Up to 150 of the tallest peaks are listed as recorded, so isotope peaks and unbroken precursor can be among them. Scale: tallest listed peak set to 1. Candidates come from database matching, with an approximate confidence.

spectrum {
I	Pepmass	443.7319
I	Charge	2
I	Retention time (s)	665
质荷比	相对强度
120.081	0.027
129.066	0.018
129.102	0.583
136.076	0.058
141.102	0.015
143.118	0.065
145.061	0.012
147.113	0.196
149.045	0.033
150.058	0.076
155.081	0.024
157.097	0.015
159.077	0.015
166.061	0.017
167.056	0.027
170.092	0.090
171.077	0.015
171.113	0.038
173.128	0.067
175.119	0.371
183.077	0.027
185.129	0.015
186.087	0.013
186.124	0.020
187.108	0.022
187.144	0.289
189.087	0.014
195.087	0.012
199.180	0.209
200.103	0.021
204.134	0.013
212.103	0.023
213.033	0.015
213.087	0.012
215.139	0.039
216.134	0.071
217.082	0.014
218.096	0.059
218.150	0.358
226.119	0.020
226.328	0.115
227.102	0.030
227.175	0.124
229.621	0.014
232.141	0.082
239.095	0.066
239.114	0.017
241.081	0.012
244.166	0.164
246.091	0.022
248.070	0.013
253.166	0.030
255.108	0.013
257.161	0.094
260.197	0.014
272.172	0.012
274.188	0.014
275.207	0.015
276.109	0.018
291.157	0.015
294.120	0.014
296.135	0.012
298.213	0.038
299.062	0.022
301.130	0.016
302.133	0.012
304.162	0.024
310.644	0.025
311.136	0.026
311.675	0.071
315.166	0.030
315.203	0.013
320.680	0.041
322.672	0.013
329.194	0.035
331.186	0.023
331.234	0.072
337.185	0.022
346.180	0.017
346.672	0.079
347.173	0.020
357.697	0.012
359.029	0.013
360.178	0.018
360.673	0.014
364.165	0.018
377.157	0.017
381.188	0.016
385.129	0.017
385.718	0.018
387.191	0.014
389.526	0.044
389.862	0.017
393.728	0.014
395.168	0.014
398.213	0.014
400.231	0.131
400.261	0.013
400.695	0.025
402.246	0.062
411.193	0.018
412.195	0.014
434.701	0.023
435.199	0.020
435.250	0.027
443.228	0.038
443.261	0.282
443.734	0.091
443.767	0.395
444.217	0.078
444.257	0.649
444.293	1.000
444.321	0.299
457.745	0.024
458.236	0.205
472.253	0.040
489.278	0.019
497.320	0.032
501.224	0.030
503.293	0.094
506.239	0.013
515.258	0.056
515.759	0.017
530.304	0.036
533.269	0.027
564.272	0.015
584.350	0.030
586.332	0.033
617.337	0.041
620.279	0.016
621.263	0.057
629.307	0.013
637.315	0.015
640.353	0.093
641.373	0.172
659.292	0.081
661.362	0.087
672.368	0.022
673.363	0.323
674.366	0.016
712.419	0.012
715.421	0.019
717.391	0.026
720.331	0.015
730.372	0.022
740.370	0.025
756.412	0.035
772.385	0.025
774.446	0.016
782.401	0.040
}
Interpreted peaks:
mz,ion
129.102,y_1-H2O
147.113,y_1
641.373,y_6
244.166,y_2
443.734,prec++
218.096,a_2
497.320,y_4
584.350,y_5
246.091,b_2
ID: NMGSPRPK
ID confidence: 90%
Molecular formula: C36H63N13O11S; Mass error: +0.2 ppm; Share of listed intensity explained: 14%; Bonds covered: 5 of 7; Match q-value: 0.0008; Source protein: Beta-adducin (Add2, Q05764); Residues: 452-459; Precursor neutral mass: 885.449 Da

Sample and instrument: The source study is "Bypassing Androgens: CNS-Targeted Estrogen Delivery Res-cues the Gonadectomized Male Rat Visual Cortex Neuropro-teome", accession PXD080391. The sample derives from Rattus norvegicus. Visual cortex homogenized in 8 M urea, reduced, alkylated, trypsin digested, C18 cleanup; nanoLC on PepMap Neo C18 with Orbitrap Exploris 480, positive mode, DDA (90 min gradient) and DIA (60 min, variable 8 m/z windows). Sample details: strain: Brown Norway; material: visual cortex. Peptides were generated by digestion with trypsin. What were the spectra measured on? Orbitrap Exploris 480.